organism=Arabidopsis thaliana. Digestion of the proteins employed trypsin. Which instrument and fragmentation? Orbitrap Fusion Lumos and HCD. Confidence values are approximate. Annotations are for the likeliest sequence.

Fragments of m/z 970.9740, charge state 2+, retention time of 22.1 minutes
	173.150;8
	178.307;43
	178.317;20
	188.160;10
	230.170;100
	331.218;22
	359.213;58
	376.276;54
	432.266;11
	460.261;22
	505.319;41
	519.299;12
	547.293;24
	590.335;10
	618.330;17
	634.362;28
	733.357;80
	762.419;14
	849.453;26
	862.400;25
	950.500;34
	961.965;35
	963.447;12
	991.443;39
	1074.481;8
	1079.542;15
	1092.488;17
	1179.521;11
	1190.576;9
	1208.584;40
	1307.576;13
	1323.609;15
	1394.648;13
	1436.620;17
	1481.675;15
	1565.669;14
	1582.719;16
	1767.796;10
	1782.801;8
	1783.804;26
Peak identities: 376.276 [y1], 505.319 [y2], 634.362 [y3], 762.419 [y4], 849.453 [y5], 950.500 [y6], 1079.542 [y7], 1208.584 [y8], 1323.609 [y9], 1394.648 [y10], 1481.675 [y11], 1582.719 [y12], 359.213 [b1], 460.261 [b2], 547.293 [b3], 618.330 [b4], 733.357 [b5], 862.400 [b6], 991.443 [b7], 1092.488 [b8], 1179.521 [b9], 1307.576 [b10], 1436.620 [b11], 1565.669 [b12], 1190.576 [y8-H2O], 1074.481 [b8-H2O], 331.218 [a1], 432.266 [a2], 519.299 [a3], 590.335 [a4], 963.447 [a7], 961.965 [prec-H2O++], 230.170 [tag ion]
Peptide: (+229.16)-ETSADEETSQEEK(+229.16)
Confidence: 0.99
Mods: a TMT 6/10/11-plex tag on the N-terminus and a TMT 6/10/11-plex tag on K13
Elemental formula: C73[13C]8H131N17[15N]2O35
Theoretical neutral mass: 1939.9264 Da
Precursor mass error: +3.6 ppm
Matched intensity: 87%
Bond coverage: 12 of 12
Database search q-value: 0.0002
Source protein: RRM domain-containing protein (AXX17_At2g31980, A0A178W0G5)
Position in protein: 72-84
Taxon: Arabidopsis thaliana
Observed mass: 1939.933 Da